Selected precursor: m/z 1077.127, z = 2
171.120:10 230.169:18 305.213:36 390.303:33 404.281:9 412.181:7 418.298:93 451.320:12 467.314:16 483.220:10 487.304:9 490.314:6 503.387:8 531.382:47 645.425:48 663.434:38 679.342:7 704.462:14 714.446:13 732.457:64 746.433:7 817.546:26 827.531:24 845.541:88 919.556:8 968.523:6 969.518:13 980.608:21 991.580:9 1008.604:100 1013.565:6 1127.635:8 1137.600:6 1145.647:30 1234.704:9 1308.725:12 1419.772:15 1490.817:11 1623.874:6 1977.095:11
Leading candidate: [+304.2071]-LINSLYPEGQAP[+15.9949]VK[+304.2071]
Match confidence: likely
Alternative assignments: -
Peak identities:
1008.604 b6
418.298 b1
845.541 b5
732.457 b4
645.425 b3
531.382 b2
663.434 y3
305.213 cleaved tag
390.303 a1
1145.647 y8
817.546 a5
827.531 b5-H2O
980.608 a6
1419.772 b10
704.462 a4
714.446 b4-H2O
451.320 y1
1490.817 b11
483.220 internal PEGQA
991.580 b6-NH3
1234.704 b8
919.556 y6
503.387 a2
1127.635 y8-H2O
412.181 internal PEGQ

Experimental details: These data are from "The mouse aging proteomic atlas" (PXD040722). Organism: Mus musculus. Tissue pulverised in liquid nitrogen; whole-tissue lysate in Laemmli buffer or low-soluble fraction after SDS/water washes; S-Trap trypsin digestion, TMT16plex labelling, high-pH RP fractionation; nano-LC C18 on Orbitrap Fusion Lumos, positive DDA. Recorded for this sample: strain: C57BL/6J; genotype: wild type; mixed in run: ages 6, 15, 24 and 30 months. Proteolytic enzyme: trypsin. The mass spectrometer used for acquisition was Orbitrap Fusion Lumos.